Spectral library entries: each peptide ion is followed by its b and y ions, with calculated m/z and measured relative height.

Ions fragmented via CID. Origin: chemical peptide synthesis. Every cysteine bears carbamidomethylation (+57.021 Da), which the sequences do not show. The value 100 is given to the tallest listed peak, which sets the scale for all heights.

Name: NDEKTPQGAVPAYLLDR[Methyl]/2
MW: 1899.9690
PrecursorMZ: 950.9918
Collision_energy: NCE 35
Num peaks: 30
304.162 2 y2
359.120 10 b3
417.246 2 y3
480.779 2 y8^2
487.215 5 b4
530.330 2 y4
588.262 22 b5
657.364 4 y12^2
685.315 1 b6
693.393 2 y5
707.888 2 y13^2
764.430 2 y6
771.936 10 y14^2
799.415 1 b15^2
836.457 27 y15^2
861.483 33 y7
870.395 3 b8
893.970 4 y16^2
941.432 36 b9
960.551 6 y8
1031.588 4 y9
1040.501 11 b10
1088.610 10 y10
1137.553 2 b11
1216.668 2 y11
1313.721 100 y12
1371.654 1 b13
1414.769 23 y13
1484.738 2 b14
1712.849 4 b16

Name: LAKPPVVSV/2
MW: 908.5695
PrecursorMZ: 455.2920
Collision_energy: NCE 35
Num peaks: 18
185.128 25 b2
205.118 58 y2
205.642 5 b4^2
303.702 2 b6^2
304.187 11 y3
313.223 15 b3
353.237 9 b7^2
363.231 7 y7^2
396.753 77 b8^2
398.750 2 y8^2
410.276 4 b4
500.308 1 y5
597.361 64 y6
606.397 23 b6
705.466 100 b7
725.456 78 y7
792.498 25 b8
796.493 7 y8

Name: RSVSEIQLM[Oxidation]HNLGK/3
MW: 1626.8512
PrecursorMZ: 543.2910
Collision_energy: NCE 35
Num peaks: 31
204.134 7 y2
215.624 5 b4^2
284.664 5 y5^2
317.218 5 y3
336.687 7 b6^2
343.209 5 b3
358.181 5 y6^2
400.717 20 b7^2
414.723 11 y7^2
430.241 7 b4
431.261 11 y4
457.259 7 b8^2
478.753 9 y8^2
535.295 25 y9^2
559.283 61 b5
568.320 23 y5
599.306 5 b10^2
599.816 5 y10^2
643.332 5 y11^2
656.327 25 b11^2
672.367 34 b6
692.866 5 y12^2
712.869 100 b12^2
715.356 27 y6
736.382 2 y13^2
741.380 30 b13^2
800.426 32 b7
828.440 25 y7
913.510 5 b8
956.498 5 y8
1060.546 5 b9

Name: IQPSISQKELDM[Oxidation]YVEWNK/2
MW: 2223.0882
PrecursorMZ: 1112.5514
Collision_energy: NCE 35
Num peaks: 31
447.235 5 y3
539.319 1 b5
576.278 6 y4
675.346 2 y5
754.409 2 b7
838.409 3 y6
843.396 2 y13^2
882.504 2 b8
889.438 1 b15^2
899.938 1 y14^2
982.477 5 b16^2
985.445 29 y7
991.980 100 y16^2
1011.547 3 b9
1039.499 4 b17^2
1056.009 2 y17^2
1100.472 4 y8
1124.631 2 b10
1213.556 3 y9
1239.658 26 b11
1342.598 8 y10
1386.693 1 b12
1470.693 4 y11
1549.757 1 b13
1598.752 1 y12
1648.825 5 b14
1685.784 9 y13
1777.868 5 b15
1798.868 1 y14
1963.947 2 b16
1982.953 6 y16

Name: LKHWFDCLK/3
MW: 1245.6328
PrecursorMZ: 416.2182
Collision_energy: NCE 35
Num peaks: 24
121.597 2 b2^2
130.602 21 y2^2
147.113 21 y1
190.126 2 b3^2
242.186 14 b2
260.197 16 y2
268.131 4 y4^2
283.166 12 b4^2
341.665 12 y5^2
356.700 46 b5^2
379.245 18 b3
420.228 30 y3
434.705 11 y6^2
494.229 11 b7^2
503.234 57 y7^2
535.254 100 y4
550.771 14 b8^2
565.325 9 b4
567.282 80 y8^2
682.323 30 y5
712.393 4 b5
827.420 2 b6
868.402 9 y6
1005.461 4 y7

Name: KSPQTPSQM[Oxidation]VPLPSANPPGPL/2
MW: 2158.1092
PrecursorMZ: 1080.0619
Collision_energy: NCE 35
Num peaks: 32
383.229 6 y4
441.246 2 b4
480.282 100 y5
542.293 4 b5
594.325 9 y6
599.300 1 b11^2
639.346 1 b6
665.362 2 y7
726.378 3 b7
752.394 2 y8
840.425 4 b16^2
849.446 49 y9
854.437 4 b8
888.951 9 b17^2
937.477 4 b18^2
962.531 3 y10
965.988 10 b19^2
1001.472 7 b9
1014.515 13 b20^2
1059.583 48 y11
1100.541 36 b10
1158.652 6 y12
1197.593 2 b11
1305.687 3 y13
1310.677 52 b12
1407.730 2 b13
1494.762 5 b14
1565.799 14 b15
1617.830 16 y16
1679.842 85 b16
1718.878 3 y17
1776.895 2 b17

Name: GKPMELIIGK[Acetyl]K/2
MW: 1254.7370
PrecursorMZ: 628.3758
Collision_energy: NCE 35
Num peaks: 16
186.124 5 b2
317.218 1 y2
374.240 10 y3
487.324 11 y4
535.818 100 y9^2
543.260 3 b5
600.408 8 y5
656.344 2 b6
713.492 9 y6
769.428 5 b7
842.535 10 y7
882.512 8 b8
939.533 1 b9
973.575 4 y8
1070.628 81 y9
1109.639 5 b10

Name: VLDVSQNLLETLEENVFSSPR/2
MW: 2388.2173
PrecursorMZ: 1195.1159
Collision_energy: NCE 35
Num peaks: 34
359.204 6 y3
427.255 2 b4
446.236 9 y4
589.296 4 y10^2
593.304 23 y5
639.820 6 y11^2
692.373 11 y6
704.341 2 y12^2
760.883 2 y13^2
806.416 26 y7
817.425 4 y14^2
869.473 11 b8
935.458 26 y8
938.476 4 y16^2
981.992 13 y17^2
982.557 11 b9
1031.526 2 y18^2
1064.501 49 y9
1089.040 34 y19^2
1111.599 11 b10
1145.582 4 y20^2
1177.585 100 y10
1212.647 6 b11
1278.632 34 y11
1325.731 6 b12
1407.675 38 y12
1454.774 11 b13
1520.759 32 y13
1583.816 6 b14
1633.843 9 y14
1697.859 2 b15
1747.886 13 y15
1796.928 15 b16
1943.996 4 b17

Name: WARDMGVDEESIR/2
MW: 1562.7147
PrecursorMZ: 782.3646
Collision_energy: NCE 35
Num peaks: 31
258.124 2 b2
288.203 2 y2
359.160 2 b6^2
375.235 18 y3
414.225 7 b3
424.211 2 y7^2
466.208 2 b8^2
504.278 20 y4
518.242 2 y9^2
529.252 26 b4
530.729 8 b9^2
575.756 3 y10^2
595.251 2 b10^2
633.320 100 y5
638.767 4 b11^2
653.806 10 y11^2
660.292 5 b5
689.325 8 y12^2
695.309 5 b12^2
717.314 9 b6
748.347 13 y6
816.382 8 b7
847.416 4 y7
904.437 13 y8
931.409 98 b8
1035.478 29 y9
1060.452 17 b9
1150.505 17 y10
1189.494 21 b10
1276.526 5 b11
1389.610 9 b12

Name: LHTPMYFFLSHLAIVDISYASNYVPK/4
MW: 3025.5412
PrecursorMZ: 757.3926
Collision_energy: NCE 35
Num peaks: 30
244.166 13 y2
343.234 4 y3
471.240 6 y8^2
506.297 4 y4
514.756 2 y9^2
590.985 6 b15^3
620.340 8 y5
667.022 15 b17^3
696.033 47 b18^3
707.372 28 y6
713.049 2 y19^3
744.379 13 b12^2
774.066 13 b20^3
778.409 26 y7
779.897 17 b13^2
803.077 9 b21^3
836.439 17 b14^2
841.091 4 b22^3
885.974 51 b15^2
890.423 9 b7
895.478 100 y16^2
928.468 2 b24^3
941.473 25 y8
943.487 51 b16^2
960.819 6 b25^3
1000.029 25 b17^2
1028.505 9 y9
1043.545 26 b18^2
1125.077 4 b19^2
1342.665 11 b23^2

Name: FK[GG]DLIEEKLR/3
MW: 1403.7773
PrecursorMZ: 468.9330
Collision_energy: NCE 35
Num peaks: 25
175.119 9 y1
208.653 6 y3^2
253.124 4 b3^2
273.174 18 y4^2
288.203 27 y2
337.695 10 y5^2
366.208 2 b5^2
390.214 10 b2
394.237 12 y6^2
416.298 24 y3
430.729 88 b6^2
495.251 1 b7^2
505.241 17 b3
508.293 100 y8^2
545.341 33 y4
615.840 4 b9^2
618.325 23 b4
629.362 35 y9^2
674.383 54 y5
731.409 18 b5
787.467 4 y6
860.451 16 b6
900.551 1 y7
989.494 3 b7
1015.578 1 y8

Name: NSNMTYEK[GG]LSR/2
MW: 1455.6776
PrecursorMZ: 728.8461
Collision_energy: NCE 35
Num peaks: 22
262.151 23 y2
316.125 13 b3
375.235 26 y3
447.166 20 b4
455.243 5 y6^2
541.732 3 b8^2
548.213 8 b5
571.287 7 y8^2
598.274 6 b9^2
617.373 39 y4
628.309 54 y9^2
671.825 78 y10^2
711.277 100 b6
746.416 55 y5
840.319 3 b7
909.479 75 y6
1010.527 89 y7
1082.457 11 b8
1141.567 25 y8
1195.541 20 b9
1255.610 9 y9
1282.573 11 b10

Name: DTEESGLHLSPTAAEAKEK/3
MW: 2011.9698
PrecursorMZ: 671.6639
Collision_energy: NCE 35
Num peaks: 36
217.082 5 b2
276.155 1 y2
338.187 2 y6^2
346.124 4 b3
373.706 2 y7^2
404.250 2 y3
472.756 23 y9^2
475.167 13 b4
491.727 2 b9^2
516.272 10 y10^2
535.243 4 b10^2
562.199 3 b5
572.814 8 y11^2
583.770 2 b11^2
604.330 8 y5
619.221 2 b6
634.294 6 b12^2
641.344 22 y12^2
675.367 2 y6
697.886 6 y13^2
705.331 3 b14^2
726.396 34 y14^2
732.305 2 b7
746.404 10 y7
769.852 78 b15^2
805.371 2 b16^2
834.434 75 y16^2
847.452 5 y8
869.364 4 b8
898.955 100 y17^2
933.939 8 b18^2
944.505 21 y9
982.448 4 b9
1031.537 7 y10
1069.480 13 b10
1144.621 2 y11

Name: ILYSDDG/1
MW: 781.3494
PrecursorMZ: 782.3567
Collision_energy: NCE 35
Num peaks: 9
227.175 4 b2
306.093 4 y3
390.239 17 b3
393.125 13 y4
477.271 12 b4
556.189 100 y5
592.298 42 b5
669.273 6 y6
707.325 62 b6